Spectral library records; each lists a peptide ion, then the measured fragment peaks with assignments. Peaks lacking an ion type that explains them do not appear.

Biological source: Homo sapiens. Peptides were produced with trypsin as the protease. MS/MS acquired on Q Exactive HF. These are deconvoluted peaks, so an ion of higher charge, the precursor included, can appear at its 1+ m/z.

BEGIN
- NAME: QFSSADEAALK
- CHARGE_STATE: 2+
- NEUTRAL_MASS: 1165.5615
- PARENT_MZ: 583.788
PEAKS
147.113 / 0.525 "y1";
242.185 / 0.110 "y2-H2O";
248.139 / 0.604 "a2";
258.125 / 0.300 "b2-H2O";
259.107 / 0.389 "b2-NH3";
260.197 / 0.387 "y2";
272.124 / 0.153 "internal EAA";
316.114 / 0.222 "internal ADE";
331.234 / 0.339 "y3";
345.155 / 0.109 "b3-H2O";
346.141 / 0.170 "b3-NH3";
387.151 / 0.407 "internal ADEA";
402.270 / 0.325 "y4";
503.225 / 0.077 "b5-H2O";
618.250 / 0.355 "b6-H2O";
646.339 / 0.623 "y6";
717.377 / 0.689 "y7";
747.291 / 0.280 "b7-H2O";
804.409 / 0.594 "y8";
818.331 / 0.469 "b8-H2O";
889.369 / 0.512 "b9-H2O";
891.440 / 1.000 "y9"
END
Confidence: 0.99

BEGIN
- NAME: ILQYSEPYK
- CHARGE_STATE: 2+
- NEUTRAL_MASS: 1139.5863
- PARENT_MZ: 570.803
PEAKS
147.112 / 0.286 "y1";
199.180 / 0.590 "a2";
227.174 / 0.341 "b2";
233.128 / 0.185 "internal PY-CO";
242.149 / 0.142 "internal LQ";
261.123 / 0.134 "internal PY";
310.177 / 0.098 "y2";
390.163 / 0.093 "internal EPY";
407.228 / 1.000 "y3";
536.265 / 0.094 "y4";
623.300 / 0.181 "y5";
786.367 / 0.372 "y6";
896.416 / 0.122 "y7-H2O";
897.399 / 0.291 "y7-NH3";
914.420 / 0.204 "y7";
1027.505 / 0.086 "y8"
END
Confidence: 0.99

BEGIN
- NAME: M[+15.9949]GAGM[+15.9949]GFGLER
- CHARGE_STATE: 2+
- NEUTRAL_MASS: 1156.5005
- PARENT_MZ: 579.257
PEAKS
175.119 / 0.454 "y1";
177.069 / 0.100 "a2";
205.064 / 0.616 "b2";
212.103 / 0.292 "b3-CH4SO";
276.101 / 0.139 "b3";
304.162 / 0.085 "y2";
474.266 / 0.340 "y4";
570.252 / 0.088 "prec-H2O(2+)";
621.333 / 0.170 "y5";
661.333 / 0.086 "y6-NH3";
678.359 / 1.000 "y6";
818.412 / 0.933 "y8-CH4SO";
882.408 / 0.212 "y8";
889.450 / 0.191 "y9-CH4SO";
946.473 / 0.236 "y10-CH4SO"
END
Confidence: 0.99